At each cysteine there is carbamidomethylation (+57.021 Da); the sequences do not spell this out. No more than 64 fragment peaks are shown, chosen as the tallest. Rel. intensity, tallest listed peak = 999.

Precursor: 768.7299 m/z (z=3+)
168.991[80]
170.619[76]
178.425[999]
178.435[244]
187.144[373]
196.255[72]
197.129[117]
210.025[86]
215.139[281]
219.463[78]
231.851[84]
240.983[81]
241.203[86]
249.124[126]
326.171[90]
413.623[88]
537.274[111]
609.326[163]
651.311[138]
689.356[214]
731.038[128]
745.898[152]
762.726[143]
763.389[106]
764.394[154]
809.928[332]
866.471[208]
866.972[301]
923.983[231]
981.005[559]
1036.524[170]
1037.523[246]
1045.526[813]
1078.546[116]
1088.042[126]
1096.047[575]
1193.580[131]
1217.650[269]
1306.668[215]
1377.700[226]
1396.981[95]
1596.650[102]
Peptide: ITENDIQIALDDAKINFNEK (0.99)
Mods: none
Elemental formula: C100H162N26O36
Calculated mass: 2303.1645 Da
Precursor error: +1.5 ppm
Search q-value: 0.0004
Protein: Apolipoprotein B-100 (APOB, P04114)
Residues: 2151-2170
Species: Homo sapiens
Measured neutral mass: 2303.168 Da
Residues the ladder does not order: D12-K14, N16-K20
Fragment annotation: 187.144 = a2 | 197.129 = b2-H2O | 215.139 = b2 | 326.171 = b3-H2O | 651.311 = y5 | 689.356 = y12++ | 731.038 = y19+++ | 745.898 = y13++ | 762.726 = prec-H2O+++ | 764.394 = y6 | 809.928 = y14++ | 866.471 = y15++ | 866.972 = y15++ isotope | 923.983 = y16++ | 981.005 = y17++ | 1036.524 = y18-H2O++ | 1045.526 = y18++ | 1078.546 = y9 | 1096.047 = y19++ | 1193.580 = y10 | 1306.668 = y11 | 1377.700 = y12

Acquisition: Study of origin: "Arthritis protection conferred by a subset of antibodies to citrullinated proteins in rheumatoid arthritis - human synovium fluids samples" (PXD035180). Sampled organism(s): Homo sapiens. Experimental condition: material: synovial fluid, immunoprecipitated; clinical group: rheumatoid arthritis. Protease for the digest: trypsin. Spectra were recorded on Orbitrap Fusion Lumos using HCD fragmentation.